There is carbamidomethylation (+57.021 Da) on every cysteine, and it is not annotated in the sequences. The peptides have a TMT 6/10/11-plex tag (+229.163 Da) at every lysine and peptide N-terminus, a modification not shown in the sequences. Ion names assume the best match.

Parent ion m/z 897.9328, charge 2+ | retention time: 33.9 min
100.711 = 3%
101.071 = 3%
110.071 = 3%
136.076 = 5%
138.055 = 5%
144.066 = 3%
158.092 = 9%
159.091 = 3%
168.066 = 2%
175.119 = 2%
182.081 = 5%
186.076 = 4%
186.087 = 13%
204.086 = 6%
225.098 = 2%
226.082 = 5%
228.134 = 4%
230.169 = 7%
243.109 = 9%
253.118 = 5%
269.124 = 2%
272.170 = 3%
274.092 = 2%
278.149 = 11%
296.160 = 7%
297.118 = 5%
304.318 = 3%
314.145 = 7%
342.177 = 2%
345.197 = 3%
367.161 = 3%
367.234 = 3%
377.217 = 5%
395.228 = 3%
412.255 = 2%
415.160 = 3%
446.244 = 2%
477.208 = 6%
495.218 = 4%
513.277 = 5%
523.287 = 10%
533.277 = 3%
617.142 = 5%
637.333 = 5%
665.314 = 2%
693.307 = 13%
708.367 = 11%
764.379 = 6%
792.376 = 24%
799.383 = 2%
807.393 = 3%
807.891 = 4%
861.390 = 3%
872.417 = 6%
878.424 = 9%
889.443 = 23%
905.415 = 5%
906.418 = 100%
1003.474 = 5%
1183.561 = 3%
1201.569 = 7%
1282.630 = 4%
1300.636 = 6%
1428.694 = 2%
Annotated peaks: {"182.08": "y1", "253.12": "y2", "367.16": "y3", "495.22": "y4", "889.44": "y8", "345.20": "b1", "446.24": "b2", "533.28": "b3", "693.31": "b4", "792.38": "b5", "906.42": "b6", "1003.47": "b7", "1201.57": "b9", "1300.64": "b10", "1428.69": "b11", "477.21": "y4-18", "872.42": "y8-17", "1183.56": "b9-18", "1282.63": "b10-18", "665.31": "a4", "764.38": "a5", "878.42": "a6", "158.09": "int(NA-28)", "186.09": "int(NA)", "228.13": "int(VQ)", "243.11": "int(QN)", "278.15": "int(PPT-18)", "296.16": "int(PPT)", "314.15": "int(QNA)", "342.18": "int(VQN)", "395.23": "int(PPTV)", "523.29": "int(PPTVQ)", "637.33": "int(PPTVQN)", "101.07": "Q immonium", "136.08": "Y immonium", "230.17": "intact tag"}
Shortlist: {"DTSCVNPPTVQNAY": "99%"}
Mods: only the fixed ones
Molecular formula: C73[13C]4H120N19[15N]O27S
Precursor mass error: +3.0 ppm
Protein match: Complement factor H (CFH, P08603)
Location: 1045-1058
Termini: one end was not made by the enzyme

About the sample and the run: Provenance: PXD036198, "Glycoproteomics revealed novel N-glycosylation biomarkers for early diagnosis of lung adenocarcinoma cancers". The biological material was derived from Homo sapiens. Sample conditions: material: blood plasma; extract: HILIC-enriched N-glycopeptides, deglycosylated with PNGase F; mixed groups: stage I lung adenocarcinoma and healthy controls. Protein digestion was performed with trypsin. For these measurements the instrument was Q Exactive HF and fragmentation was done by HCD.